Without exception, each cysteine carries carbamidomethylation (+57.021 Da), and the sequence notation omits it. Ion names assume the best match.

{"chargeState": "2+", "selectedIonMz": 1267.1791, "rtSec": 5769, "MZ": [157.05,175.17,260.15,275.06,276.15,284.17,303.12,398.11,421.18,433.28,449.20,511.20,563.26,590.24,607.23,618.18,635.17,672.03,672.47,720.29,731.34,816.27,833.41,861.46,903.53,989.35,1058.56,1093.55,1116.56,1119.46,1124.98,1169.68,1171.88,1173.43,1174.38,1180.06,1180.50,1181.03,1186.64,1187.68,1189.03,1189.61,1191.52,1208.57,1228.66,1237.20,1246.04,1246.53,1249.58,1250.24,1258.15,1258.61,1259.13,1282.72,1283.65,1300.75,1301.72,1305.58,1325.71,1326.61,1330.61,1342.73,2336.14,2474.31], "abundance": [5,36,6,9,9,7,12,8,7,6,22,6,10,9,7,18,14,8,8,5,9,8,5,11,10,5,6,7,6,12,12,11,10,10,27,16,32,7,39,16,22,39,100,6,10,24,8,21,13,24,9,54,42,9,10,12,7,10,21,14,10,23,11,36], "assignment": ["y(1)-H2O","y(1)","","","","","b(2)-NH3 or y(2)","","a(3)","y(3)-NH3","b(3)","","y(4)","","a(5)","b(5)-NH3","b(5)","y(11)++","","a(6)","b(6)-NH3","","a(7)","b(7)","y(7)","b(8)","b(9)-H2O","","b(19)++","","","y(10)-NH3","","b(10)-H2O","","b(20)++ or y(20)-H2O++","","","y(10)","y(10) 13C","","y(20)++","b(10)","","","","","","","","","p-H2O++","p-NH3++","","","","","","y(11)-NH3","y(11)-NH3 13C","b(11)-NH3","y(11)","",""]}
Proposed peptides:
1. RYEGEIIQSDRPGENILLFKR, probability 0.99
Formula: C112H181N33O34
Explained intensity: 59%
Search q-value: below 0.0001
Protein's organism: Escherichia coli
Observed mass: 2532.344 Da

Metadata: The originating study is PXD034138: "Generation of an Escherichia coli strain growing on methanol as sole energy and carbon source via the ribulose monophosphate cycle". Biological source: Escherichia coli. Digestion was done with trypsin. MS/MS acquired on Orbitrap Fusion Lumos. Fragment m/z values are accurate only to about 0.5.